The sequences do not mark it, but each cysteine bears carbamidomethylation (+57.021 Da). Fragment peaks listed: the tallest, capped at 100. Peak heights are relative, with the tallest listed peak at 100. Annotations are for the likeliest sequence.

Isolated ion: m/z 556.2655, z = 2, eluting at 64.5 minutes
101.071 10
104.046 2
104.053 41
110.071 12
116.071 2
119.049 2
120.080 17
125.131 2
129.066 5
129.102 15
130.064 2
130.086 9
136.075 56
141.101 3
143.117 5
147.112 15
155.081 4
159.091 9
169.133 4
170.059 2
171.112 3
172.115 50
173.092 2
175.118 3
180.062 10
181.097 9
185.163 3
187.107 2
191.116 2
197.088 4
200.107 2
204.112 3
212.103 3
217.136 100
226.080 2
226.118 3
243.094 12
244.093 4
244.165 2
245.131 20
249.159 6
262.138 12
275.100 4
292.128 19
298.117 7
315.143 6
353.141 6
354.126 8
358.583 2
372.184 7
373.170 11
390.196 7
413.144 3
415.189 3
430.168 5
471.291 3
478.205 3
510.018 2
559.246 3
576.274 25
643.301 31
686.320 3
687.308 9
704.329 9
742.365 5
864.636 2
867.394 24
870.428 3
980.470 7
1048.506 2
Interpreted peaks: {"y1": 147.112, "y2": 262.138, "y3": 390.196, "y4": 576.274, "y5": 704.329, "y6": 867.394, "y7": 980.470, "b2": 245.131, "y1-H2O": 129.102, "y1-NH3": 130.086, "y3-H2O": 372.184, "y3-NH3": 373.170, "y4-NH3": 559.246, "y5-H2O": 686.320, "y5-NH3": 687.308, "a2": 217.136, "int. QD": 244.093, "int. YQ": 292.128, "int. QW": 315.143, "int. WQD": 430.168, "int. YQW": 478.205, "Q immonium": 101.071, "M immonium": 104.053, "Y immonium": 136.075, "W immonium": 159.091}
Best candidate: MLYQWQDK
Estimated confidence: high
Next best: none found
Calculated monoisotopic mass: 1110.5168 Da
Mass error: -0.3 ppm
Intensity explained: 62%
Bond coverage: 7 of 7
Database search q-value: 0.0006
Observed mass: 1110.516 Da
Stretches of unproven order: none

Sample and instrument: The protein sample was treated with trypsin for digestion. Setup: Q Exactive, HCD.